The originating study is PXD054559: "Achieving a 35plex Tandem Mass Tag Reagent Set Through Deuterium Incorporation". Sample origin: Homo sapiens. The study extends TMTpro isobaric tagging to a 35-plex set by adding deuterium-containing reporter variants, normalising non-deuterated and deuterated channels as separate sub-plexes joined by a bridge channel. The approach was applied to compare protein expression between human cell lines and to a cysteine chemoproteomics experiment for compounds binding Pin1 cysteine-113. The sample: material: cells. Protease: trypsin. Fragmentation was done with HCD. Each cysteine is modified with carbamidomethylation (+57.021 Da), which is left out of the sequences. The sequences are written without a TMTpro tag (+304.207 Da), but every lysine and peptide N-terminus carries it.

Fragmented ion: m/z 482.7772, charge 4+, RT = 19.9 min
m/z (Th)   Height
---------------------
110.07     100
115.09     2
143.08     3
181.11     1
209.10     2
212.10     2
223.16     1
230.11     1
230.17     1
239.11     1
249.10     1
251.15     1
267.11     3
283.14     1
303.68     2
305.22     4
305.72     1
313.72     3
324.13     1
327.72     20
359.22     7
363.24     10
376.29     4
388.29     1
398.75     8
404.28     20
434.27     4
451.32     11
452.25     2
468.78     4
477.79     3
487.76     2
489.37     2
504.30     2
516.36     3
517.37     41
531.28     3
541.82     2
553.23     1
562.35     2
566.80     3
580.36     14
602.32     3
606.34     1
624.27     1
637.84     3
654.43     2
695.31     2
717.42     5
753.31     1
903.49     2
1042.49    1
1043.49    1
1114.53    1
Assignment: VLHAAASAGEHEK, probability 99%
Modifications: only the fixed ones
Formula: C72[13C]14H140N20[15N]4O25
Calculated monoisotopic mass: 1927.0773 Da
Error: +1.3 ppm
Cleavages seen: 12 of 12
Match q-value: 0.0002
Observed mass: 1927.080 Da
Stretches of unproven order: none
Marked peaks: 110.07 imm H, 115.09 internal AA-CO, 143.08 internal AA, 181.11 internal HA-CO, 209.10 internal HA, 212.10 internal AAS-H2O, 223.16 internal LH-CO, 230.11 internal AAS, 239.11 internal EH-CO, 249.10 internal EH-H2O, 251.15 internal LH, 267.11 internal EH, 305.22 cleaved tag, 324.13 internal GEH, 327.72 b3++, 359.22 y3++, 363.24 b4++, 376.29 a1, 398.75 b5++, 404.28 b1, 434.27 b6++, 451.32 y1, 452.25 y5++, 468.78 b7-H2O++, 477.79 b7++, 487.76 y6++, 489.37 a2, 504.30 b8-H2O++, 517.37 b2, 531.28 y7++, 541.82 b9++, 562.35 y2-H2O, 566.80 y8++, 580.36 y2, 602.32 y9++, 606.34 b10++, 637.84 y10++, 654.43 b3, 717.42 y3, 903.49 y5